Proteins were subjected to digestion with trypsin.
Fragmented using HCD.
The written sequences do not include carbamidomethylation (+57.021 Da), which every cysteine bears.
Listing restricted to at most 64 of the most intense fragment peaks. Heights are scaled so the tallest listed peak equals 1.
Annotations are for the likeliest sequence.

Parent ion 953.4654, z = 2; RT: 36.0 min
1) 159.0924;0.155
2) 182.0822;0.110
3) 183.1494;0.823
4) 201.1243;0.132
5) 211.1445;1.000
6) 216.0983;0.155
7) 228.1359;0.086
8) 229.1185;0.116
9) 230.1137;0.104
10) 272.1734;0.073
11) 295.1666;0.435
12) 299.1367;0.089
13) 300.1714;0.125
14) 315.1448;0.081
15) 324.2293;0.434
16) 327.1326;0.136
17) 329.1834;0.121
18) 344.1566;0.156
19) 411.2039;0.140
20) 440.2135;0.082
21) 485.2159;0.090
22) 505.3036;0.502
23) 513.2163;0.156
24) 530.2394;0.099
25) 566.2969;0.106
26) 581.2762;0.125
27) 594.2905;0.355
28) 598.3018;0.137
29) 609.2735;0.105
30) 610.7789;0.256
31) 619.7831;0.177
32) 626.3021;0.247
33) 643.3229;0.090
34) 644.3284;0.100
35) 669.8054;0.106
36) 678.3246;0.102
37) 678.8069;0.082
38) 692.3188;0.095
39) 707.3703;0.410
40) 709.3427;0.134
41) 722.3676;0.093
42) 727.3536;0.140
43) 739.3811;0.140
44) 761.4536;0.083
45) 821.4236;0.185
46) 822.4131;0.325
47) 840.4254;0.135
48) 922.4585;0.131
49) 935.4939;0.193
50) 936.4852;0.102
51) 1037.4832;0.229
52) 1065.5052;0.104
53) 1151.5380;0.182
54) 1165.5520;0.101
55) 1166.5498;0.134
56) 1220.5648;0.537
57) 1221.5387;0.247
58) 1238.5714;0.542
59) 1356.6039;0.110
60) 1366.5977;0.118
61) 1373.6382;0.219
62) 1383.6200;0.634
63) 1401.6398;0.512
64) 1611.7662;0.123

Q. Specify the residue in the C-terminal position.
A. Tyrosine, i.e. Y.

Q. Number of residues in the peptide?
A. The peptide has 16 residues.

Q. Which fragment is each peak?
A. 182.0822 [y1], 183.1494 [internal-PL-CO], 201.1243 [a2], 211.1445 [internal-PL], 216.0983 [internal-NT], 228.1359 [internal-IN], 229.1185 [b2], 295.1666 [y2], 324.2293 [internal-PLL], 329.1834 [internal-INT], 505.3036 [y4], 566.2969 [a5], 594.2905 [b5], 610.7789 [b11-H2O 2+], 619.7831 [b11 2+], 692.3188 [b12-H2O 2+], 707.3703 [b6], 821.4236 [b7], 922.4585 [b8], 1037.4832 [b9], 1151.5380 [b10], 1220.5648 [b11-H2O], 1221.5387 [b11-NH3], 1238.5714 [b11], 1373.6382 [a12], 1383.6200 [b12-H2O], 1401.6398 [b12], 1611.7662 [b14]

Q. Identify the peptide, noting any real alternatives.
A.
* DIVEHINTDNSYPLLY (confidence 0.99)